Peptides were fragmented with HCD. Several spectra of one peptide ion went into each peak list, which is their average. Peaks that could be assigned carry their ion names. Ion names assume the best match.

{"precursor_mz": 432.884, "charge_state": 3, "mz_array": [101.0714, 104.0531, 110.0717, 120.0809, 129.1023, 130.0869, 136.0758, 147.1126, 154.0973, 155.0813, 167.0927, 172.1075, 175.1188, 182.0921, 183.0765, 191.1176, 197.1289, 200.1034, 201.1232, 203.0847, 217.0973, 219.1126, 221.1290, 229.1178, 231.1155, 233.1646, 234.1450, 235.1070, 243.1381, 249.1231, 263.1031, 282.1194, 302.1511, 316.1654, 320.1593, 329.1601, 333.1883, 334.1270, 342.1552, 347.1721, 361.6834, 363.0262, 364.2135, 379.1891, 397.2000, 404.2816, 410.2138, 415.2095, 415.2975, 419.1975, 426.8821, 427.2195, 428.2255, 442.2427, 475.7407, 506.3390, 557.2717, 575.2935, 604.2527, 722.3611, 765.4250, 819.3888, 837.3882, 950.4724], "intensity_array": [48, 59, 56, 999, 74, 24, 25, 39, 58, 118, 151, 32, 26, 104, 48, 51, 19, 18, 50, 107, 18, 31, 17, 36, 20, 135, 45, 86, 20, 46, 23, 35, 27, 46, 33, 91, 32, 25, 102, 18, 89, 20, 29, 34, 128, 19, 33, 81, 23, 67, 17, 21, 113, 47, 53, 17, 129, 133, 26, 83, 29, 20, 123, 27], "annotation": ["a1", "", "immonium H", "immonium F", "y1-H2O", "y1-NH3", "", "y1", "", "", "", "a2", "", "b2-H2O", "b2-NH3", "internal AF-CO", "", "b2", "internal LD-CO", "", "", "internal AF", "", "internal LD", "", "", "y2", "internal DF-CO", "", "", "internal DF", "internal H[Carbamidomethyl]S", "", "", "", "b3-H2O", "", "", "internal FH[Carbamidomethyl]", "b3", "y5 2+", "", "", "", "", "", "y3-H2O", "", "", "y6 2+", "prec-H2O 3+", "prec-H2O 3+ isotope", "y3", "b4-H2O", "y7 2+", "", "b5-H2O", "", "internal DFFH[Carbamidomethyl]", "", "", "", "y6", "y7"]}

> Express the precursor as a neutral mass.
1295.630 Da, the result of (m/z minus 1.00728) times 3.

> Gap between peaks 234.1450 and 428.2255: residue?
Subtraction gives 194.0805, which matches the residue mass of histidine (H) with carbamidomethylation (194.0804).

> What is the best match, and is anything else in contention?
QAFLDFFH[Carbamidomethyl]SK
How sure: near certain, 99%
Runners-up: none found

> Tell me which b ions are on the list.
b2 and b3.

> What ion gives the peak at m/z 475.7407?
Identity of m/z 475.7407: y7 2+ - the last 7 residues (LDFFHSK), charge 2+.